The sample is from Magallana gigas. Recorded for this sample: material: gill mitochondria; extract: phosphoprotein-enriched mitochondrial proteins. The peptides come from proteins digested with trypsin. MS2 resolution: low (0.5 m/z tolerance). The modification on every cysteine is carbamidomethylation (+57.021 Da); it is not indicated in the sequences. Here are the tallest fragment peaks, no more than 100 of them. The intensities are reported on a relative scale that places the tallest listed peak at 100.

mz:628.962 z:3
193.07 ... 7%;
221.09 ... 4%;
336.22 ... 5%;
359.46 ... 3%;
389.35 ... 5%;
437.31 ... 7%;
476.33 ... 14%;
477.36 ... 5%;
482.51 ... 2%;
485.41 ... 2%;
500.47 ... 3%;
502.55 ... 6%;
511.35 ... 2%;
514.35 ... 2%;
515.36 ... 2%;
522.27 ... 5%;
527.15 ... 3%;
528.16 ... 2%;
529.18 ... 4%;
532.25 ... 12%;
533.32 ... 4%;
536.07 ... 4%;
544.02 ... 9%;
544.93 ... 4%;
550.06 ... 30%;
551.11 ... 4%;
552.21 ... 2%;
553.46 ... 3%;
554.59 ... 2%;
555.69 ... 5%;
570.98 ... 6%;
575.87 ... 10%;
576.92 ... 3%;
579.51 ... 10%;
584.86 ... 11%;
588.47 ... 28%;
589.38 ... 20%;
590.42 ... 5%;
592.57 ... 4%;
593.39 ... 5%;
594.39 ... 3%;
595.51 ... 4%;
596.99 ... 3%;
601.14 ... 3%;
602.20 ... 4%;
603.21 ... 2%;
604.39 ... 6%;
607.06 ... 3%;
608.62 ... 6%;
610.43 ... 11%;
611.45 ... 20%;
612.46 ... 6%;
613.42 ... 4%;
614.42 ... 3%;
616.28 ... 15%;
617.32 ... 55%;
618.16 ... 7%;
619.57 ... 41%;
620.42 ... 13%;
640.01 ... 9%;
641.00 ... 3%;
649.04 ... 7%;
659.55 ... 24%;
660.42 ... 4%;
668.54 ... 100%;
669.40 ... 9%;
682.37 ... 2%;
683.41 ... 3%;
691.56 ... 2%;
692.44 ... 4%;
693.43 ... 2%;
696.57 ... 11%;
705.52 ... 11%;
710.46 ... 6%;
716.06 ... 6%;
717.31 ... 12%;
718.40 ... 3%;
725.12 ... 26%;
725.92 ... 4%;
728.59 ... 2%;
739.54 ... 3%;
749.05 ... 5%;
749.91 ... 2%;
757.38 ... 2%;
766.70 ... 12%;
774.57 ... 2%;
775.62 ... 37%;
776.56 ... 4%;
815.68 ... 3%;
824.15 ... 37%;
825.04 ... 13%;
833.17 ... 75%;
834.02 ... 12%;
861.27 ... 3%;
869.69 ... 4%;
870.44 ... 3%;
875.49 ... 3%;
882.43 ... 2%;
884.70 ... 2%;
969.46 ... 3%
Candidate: GYDTLCGDKGTQLSGGQK, near certain, 99%
Molecular formula: C77H125N23O30S; Intensity explained: 48%; Bond coverage: 9 of 17; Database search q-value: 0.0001; Measured neutral mass: 1883.864 Da; Order not shown by the fragments: G1-Y2, G7-D8, G10-T11, Q12-L13, S14-K18
Fragment assignments: y5+ = 476.33, y7+ +QL = 717.31, y9+ +GT = 875.49, y12++ +GDK = 588.47, y13++ +C = 668.54, y14++ +L = 725.12, y15++ +T = 775.62, y16++ +D = 833.17, b2+ +GY = 221.09, b3+ +D = 336.22, b8+ = 882.43, b11++ +KGT = 584.86, b13++ +QL = 705.52, y12-H2O++ = 579.51, y13-H2O++ = 659.55, y16-H2O++ = 824.15, b5-H2O+ = 532.25, b11-H2O++ = 575.87, b12-H2O++ = 640.01, b13-H2O++ = 696.57, y5+ 13C = 477.36, b5-H2O+ 13C = 533.32, y7+ 13C = 718.40